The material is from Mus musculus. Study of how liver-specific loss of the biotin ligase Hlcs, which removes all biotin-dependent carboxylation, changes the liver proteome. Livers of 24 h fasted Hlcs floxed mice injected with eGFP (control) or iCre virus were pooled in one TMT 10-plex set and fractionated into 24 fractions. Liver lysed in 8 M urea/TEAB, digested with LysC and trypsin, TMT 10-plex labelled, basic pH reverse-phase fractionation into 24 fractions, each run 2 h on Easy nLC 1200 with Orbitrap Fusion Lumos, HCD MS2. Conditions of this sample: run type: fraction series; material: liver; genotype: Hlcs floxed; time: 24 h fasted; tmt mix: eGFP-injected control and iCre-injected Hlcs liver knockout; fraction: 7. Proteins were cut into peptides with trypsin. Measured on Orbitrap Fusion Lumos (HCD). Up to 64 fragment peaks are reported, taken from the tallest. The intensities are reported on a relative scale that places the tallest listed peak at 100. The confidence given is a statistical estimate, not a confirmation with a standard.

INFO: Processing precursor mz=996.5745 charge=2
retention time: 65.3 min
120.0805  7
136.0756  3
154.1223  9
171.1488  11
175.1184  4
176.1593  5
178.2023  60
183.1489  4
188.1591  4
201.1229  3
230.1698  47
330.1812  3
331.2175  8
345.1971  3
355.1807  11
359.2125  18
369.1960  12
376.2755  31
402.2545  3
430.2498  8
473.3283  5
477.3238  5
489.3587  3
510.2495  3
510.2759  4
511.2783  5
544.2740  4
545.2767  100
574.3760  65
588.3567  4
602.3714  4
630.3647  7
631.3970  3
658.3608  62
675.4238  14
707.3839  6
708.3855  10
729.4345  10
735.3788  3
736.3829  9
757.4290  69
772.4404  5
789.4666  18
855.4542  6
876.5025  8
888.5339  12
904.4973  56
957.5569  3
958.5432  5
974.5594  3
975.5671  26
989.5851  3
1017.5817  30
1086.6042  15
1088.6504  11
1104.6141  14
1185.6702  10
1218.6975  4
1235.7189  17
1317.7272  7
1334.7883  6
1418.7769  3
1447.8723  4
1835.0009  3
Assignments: 376.2755 = y1 +K[TMT6plex] | 477.3238 = y2 +T | 574.3760 = y3 +P | 675.4238 = y4 +T | 789.4666 = y5 +N | 888.5339 = y6 +V | 975.5671 = y7 +S | 1088.6504 = y8 +I | 1235.7189 = y9 +F | 1334.7883 = y10 +V | 1447.8723 = y11 +L | 359.2125 = b1 +[TMT6plex]-E | 430.2498 = b2 +A | 545.2767 = b3 +D | 658.3608 = b4 +L | 757.4290 = b5 +V | 904.4973 = b6 +F | 1017.5817 = b7 +I | 1104.6141 = b8 +S | 1317.7272 = b10 +VN | 1418.7769 = b11 +T | 772.4404 = y5-NH3 | 957.5569 = y7-H2O | 958.5432 = y7-NH3 | 1218.6975 = y9-NH3 | 1086.6042 = b8-H2O | 1185.6702 = b9-H2O | 331.2175 = a1 | 402.2545 = a2 | 630.3647 = a4 | 729.4345 = a5 | 876.5025 = a6 | 989.5851 = a7 | 201.1229 = IS internal | 120.0805 = F immonium | 230.1698 = intact tag
Shortlist:
  [TMT6plex]-EADLVFISVNTPTK[TMT6plex], very high, 99%
PTMs: a TMT 6/10/11-plex tag on the N-terminus and a TMT 6/10/11-plex tag on K14
Matched intensity: 78%
Bonds covered: 13 of 13
Measured neutral mass: 1991.134 Da
Order taken from the database: none